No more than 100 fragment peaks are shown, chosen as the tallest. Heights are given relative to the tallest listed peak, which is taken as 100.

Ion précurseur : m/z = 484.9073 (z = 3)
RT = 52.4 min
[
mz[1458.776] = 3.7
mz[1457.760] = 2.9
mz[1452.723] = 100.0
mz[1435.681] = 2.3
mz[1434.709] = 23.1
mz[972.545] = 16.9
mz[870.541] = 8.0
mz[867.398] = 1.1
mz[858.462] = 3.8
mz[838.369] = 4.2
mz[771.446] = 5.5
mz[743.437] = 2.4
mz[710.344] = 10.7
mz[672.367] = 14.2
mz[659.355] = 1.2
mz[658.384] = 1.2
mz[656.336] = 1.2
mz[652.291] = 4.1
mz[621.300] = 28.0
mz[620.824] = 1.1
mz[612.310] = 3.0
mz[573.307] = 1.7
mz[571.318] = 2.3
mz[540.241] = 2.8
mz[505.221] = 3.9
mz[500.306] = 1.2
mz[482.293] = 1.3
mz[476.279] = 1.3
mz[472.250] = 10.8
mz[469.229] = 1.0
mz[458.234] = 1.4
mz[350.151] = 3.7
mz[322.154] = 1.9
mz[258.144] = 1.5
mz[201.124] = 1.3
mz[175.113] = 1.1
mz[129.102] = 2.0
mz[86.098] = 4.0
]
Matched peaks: {"505.221": "y4", "652.291": "y5", "838.369": "y6", "612.310": "y10^2+", "129.102": "y1-H2O", "258.144": "y2-H2O"}
Possible peptides:
#1 QTGTVKWFNDEK | fairly confident
Theoretical neutral mass: 1451.7045 Da | Intensity explained: 7%

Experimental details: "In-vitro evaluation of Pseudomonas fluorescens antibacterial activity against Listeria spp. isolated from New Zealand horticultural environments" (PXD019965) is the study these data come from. Source organism: Pseudomonas fluorescens. Sample conditions: material: cells; medium: BHI broth; time: 24 h growth; extract: whole-cell lysate, tryptic digest. The peptides result from digestion with trypsin. Analysis was carried out on TripleTOF 6600.